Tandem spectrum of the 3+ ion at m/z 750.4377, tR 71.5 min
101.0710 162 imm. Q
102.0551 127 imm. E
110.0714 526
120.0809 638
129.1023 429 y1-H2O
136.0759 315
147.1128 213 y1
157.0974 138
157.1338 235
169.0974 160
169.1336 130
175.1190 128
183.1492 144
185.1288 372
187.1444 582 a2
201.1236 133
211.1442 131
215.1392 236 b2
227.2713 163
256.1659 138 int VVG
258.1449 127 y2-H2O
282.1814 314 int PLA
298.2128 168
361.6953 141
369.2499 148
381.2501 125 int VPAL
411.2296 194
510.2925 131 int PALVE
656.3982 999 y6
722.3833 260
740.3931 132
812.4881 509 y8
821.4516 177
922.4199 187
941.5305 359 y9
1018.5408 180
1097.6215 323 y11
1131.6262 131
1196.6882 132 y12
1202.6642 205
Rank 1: TLPLATQAASVVGVEGVPALVEK
Confidence in the match: 0.90
Elemental formula: C101H173N25O32
Precursor mass error: +10.4 ppm
Bond coverage: 7 of 22
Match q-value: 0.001
Specificity: one end was not made by the enzyme
Residues the ladder does not order: T1-L2, P3-V11, G13-V14, G16-V17, P18-E22

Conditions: The digesting enzyme was trypsin. The peptide ions were fragmented by HCD.